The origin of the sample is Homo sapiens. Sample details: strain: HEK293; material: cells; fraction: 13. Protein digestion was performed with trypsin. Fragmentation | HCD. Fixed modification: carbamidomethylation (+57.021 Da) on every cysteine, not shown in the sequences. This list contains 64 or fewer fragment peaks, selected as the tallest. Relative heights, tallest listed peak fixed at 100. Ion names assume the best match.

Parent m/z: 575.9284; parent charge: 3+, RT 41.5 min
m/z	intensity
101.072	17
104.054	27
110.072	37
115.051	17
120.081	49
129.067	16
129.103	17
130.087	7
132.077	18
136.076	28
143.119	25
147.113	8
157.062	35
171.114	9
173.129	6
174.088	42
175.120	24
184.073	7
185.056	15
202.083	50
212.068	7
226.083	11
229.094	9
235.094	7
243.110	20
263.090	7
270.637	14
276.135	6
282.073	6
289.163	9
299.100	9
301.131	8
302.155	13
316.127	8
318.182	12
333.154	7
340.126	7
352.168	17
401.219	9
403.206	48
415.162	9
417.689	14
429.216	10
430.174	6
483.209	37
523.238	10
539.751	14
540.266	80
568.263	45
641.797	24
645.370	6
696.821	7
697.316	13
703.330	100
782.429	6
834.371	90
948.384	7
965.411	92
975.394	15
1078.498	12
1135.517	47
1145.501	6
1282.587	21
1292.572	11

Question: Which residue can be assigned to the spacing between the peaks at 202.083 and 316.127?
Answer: The step is 114.044; asparagine (N) has residue mass 114.043 and matches it.

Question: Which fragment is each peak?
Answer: 175.120 = y1 +R; 289.163 = y2 +N; 403.206 = y3 +N; 540.266 = y4 +H; 270.637 = y4^2; 703.330 = y5 +Y; 352.168 = y5^2; 834.371 = y6 +M; 417.689 = y6^2; 965.411 = y7 +M; 483.209 = y7^2; 1078.498 = y8 +I; 539.751 = y8^2; 1135.517 = y9 +G; 568.263 = y9^2; 1282.587 = y10 +F; 641.797 = y10^2; 202.083 = b2 +NS; 316.127 = b3 +N; 523.238 = y4-NH3; 948.384 = y7-NH3; 697.316 = y11-NH3^2; 184.073 = b2-H2O; 185.056 = b2-NH3; 299.100 = b3-NH3; 174.088 = a2; 143.119 = internal GI-CO; 171.114 = internal GI; 229.094 = internal NN; 235.094 = internal MM-CO; 243.110 = internal NQ; 263.090 = internal MM; 276.135 = internal QF; 301.131 = internal YH; 302.155 = internal GIM; 318.182 = internal FGI; 333.154 = internal QFG; 101.072 = Q immonium; 104.054 = M immonium; 110.072 = H immonium; 120.081 = F immonium; 136.076 = Y immonium

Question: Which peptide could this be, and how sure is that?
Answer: NSNQFGIMMYHNNR
Estimated confidence: 99%

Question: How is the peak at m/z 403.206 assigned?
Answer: What appears at m/z 403.206 is y3, namely the last 3 residues (NNR), charge 1+.

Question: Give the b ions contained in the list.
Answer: b2 and b3.

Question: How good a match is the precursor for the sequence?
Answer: Since the calculated m/z is 575.9243, the error works out to +7.1 ppm.